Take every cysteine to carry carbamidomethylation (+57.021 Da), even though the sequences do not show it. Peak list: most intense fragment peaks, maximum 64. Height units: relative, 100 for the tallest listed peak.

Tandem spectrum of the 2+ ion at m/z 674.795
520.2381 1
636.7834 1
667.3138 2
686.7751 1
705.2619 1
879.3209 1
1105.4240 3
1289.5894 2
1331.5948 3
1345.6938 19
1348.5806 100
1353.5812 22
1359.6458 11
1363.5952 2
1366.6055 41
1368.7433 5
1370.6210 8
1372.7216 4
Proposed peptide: GRSECDSSPEPK
Estimated confidence: 0.90
Modified residues: only the fixed ones | Chemical formula: C52H85N17O23S | Theoretical neutral mass: 1347.5725 Da | Intensity explained: 46% | Backbone bonds with an ion: 3 of 11 | From protein: Serine/arginine repetitive matrix protein 2 (Srrm2, Q8BTI8) | Location: 1432-1443 | Species: Mus musculus | Neutral mass: 1347.575 Da | Order taken from the database: G1-D6, P9-E10, P11-K12
Marked peaks: b6 at 705.2619 | b8 at 879.3209 | b10 at 1105.4240 | precursor at 1348.5806

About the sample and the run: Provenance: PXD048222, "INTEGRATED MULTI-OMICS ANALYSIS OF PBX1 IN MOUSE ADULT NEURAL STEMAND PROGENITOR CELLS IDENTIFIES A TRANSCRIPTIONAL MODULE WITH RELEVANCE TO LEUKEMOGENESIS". The analysed material came from Mus musculus. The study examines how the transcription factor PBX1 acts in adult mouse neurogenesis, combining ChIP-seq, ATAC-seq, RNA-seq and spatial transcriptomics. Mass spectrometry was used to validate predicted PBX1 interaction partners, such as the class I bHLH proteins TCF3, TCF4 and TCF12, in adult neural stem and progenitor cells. Protein cleavage by trypsin. Instrument for these spectra: timsTOF Pro 2. Fragment peaks have been charge-reduced to 1+ wherever their charge could be determined.